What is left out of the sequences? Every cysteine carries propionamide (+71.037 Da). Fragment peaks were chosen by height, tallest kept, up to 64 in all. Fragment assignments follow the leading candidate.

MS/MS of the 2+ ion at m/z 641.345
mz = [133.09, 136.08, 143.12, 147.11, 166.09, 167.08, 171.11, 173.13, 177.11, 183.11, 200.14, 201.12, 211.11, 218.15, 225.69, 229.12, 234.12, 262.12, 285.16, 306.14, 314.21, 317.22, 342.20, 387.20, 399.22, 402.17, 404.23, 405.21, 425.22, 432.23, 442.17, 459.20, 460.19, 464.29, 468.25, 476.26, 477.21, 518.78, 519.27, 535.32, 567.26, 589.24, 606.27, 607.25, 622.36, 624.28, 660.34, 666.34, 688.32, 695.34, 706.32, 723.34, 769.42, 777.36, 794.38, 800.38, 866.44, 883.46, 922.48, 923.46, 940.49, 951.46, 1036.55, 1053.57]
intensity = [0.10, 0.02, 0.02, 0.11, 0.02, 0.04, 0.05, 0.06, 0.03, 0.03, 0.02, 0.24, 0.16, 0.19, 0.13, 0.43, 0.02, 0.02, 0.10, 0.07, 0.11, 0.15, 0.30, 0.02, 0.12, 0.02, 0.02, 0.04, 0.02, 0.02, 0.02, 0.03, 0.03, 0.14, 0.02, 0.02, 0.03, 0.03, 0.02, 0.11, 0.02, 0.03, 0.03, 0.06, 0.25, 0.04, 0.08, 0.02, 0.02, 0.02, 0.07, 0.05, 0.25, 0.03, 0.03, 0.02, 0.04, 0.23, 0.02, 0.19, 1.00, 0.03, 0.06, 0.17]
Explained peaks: y_9 (940.49), b_2 (229.12), b_3 (342.20), y_7 (769.42), y_6 (622.36), a_2 (201.12), y_8 (883.46), y_9-NH3 (923.46), y_2 (218.15), y_10 (1053.57), b_2-H2O (211.11), y_3 (317.22), y_4 (464.29), b_4 (399.22), a_3 (314.21), y_1 (147.11), y_5 (535.32), int. LGN (285.16), b_6 (660.34), int. FSA (306.14), y_10-NH3 (1036.55), int. LG (171.11), int. SAFV (405.21), y_8-NH3 (866.44), y_10-NH3²⁺ (518.78), int. NF (262.12), int. NF-CO (234.12), y_2-H2O (200.14), y_9-H2O (922.48), int. LG-CO (143.12), int. LGNF (432.23)
Candidates, best first:
- [+27.9949]-TVLGNFSAFVAK (confidence 0.90)
Mods: formylation on the N-terminus
Formula: C60H92N14O17
Backbone bonds with an ion: 10 of 11
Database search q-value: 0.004
Residues whose order the peaks leave open: T1-V2

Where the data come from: Proteins were cut into peptides with trypsin. Note that the data were acquired on Orbitrap Exploris 240 with HCD fragmentation.